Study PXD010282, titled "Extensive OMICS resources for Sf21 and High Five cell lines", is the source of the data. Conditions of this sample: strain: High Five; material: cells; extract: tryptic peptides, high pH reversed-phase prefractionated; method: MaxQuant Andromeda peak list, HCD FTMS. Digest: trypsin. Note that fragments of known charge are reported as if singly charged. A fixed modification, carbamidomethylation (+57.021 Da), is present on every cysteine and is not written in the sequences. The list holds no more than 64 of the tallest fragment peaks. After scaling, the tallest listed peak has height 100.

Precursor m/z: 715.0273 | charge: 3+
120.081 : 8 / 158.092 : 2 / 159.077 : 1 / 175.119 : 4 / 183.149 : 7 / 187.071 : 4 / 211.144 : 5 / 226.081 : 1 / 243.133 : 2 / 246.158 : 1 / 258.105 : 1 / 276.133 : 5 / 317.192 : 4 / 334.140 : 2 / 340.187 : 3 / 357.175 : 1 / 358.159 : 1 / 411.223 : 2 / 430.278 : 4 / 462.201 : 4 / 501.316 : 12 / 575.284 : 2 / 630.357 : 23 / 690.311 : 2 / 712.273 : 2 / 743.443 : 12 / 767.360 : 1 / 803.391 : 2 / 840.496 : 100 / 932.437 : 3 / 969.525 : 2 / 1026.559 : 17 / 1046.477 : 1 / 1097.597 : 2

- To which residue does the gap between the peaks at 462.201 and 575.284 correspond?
  The observed gap, 113.083, agrees with the residue mass of leucine or isoleucine (L/I), 113.084.

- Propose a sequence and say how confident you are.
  {"DAFQLDLENAGEPLEALAAR": 0.99}

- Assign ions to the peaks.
  y1: 175.119
y2: 246.158
y3: 317.192
y4: 430.278
y5: 501.316
y6: 630.357
y7: 743.443
y8: 840.496
y10: 1026.559
y11: 1097.597
b2: 187.071
b3: 334.140
b4: 462.201
b5: 575.284
b6: 690.311
b7: 803.391
b8: 932.437
b9: 1046.477
y1-NH3: 158.092
a2: 159.077
PL-CO internal: 183.149
PL internal: 211.144
LE internal: 243.133
FQ internal: 276.133
EPL internal: 340.187
QLD internal: 357.175
DLE internal: 358.159
PLEA internal: 411.223
imm(F): 120.081